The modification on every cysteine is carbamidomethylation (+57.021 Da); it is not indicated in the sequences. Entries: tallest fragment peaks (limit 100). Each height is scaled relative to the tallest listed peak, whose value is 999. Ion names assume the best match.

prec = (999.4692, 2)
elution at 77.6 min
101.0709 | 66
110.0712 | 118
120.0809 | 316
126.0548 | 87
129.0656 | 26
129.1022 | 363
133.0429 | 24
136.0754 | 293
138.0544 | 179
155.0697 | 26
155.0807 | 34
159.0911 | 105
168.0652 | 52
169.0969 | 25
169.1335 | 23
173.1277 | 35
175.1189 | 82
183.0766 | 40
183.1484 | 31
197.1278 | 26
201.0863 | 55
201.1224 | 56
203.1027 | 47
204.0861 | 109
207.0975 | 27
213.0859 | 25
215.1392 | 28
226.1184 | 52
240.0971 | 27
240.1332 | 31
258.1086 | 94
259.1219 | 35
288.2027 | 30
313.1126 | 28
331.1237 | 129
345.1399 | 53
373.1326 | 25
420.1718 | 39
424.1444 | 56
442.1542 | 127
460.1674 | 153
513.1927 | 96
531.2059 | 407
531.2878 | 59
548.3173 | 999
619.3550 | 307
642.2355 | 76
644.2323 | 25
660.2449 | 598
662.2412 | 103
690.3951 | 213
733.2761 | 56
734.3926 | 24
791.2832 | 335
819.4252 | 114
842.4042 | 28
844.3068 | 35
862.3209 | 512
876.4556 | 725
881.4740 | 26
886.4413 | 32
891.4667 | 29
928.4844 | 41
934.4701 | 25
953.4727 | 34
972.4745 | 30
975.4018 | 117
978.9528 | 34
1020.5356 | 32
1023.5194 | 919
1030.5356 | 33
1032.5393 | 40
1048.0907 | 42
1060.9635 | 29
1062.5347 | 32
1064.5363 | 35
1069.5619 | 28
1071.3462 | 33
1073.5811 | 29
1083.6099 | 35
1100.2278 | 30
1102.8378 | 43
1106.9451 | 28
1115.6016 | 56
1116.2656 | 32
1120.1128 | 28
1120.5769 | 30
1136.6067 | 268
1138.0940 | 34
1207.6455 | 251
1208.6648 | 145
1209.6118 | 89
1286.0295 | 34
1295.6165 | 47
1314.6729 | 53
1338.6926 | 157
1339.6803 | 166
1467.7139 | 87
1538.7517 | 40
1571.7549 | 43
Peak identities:
175.1189,y1 +R
288.2027,y2 +L
548.3173,y4 +PY
619.3550,y5 +A
690.3951,y6 +A
819.4252,y7 +E
876.4556,y8 +G
1023.5194,y9 +F
1136.6067,y10 +I
1207.6455,y11 +A
1338.6926,y12 +M
1467.7139,y13 +E
1538.7517,y14 +A
201.0863,b2 +[Acetyl]-SA
258.1086,b3 +G
345.1399,b4 +S
460.1674,b5 +D
531.2059,b6 +A
660.2449,b7 +E
791.2832,b8 +M
862.3209,b9 +A
975.4018,b10 +I
531.2878,y4-NH3
183.0766,b2-H2O
240.0971,b3-H2O
442.1542,b5-H2O
513.1927,b6-H2O
642.2355,b7-H2O
844.3068,b9-H2O
101.0709,int AG-CO
129.0656,int AG
169.0969,int AP
240.1332,int AAP
331.1237,int AGSD
120.0809,imm(F)
136.0754,imm(Y)
Leading candidate: [Acetyl]-SAGSDAEMAIFGEAAPYLR - very strong
Elemental formula: C87H132N22O30S; Matched intensity: 70%; Backbone bonds with an ion: 16 of 18; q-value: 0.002; Organism: Mus musculus; Observed mass: 1996.924 Da; Order taken from the database: S1-A2, P16-Y17

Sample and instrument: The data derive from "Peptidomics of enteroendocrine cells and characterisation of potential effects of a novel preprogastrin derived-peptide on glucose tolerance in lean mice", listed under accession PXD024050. The material is from Mus musculus. Digestion: none; peptides measured without protease treatment. The mass spectrometer was Q Exactive.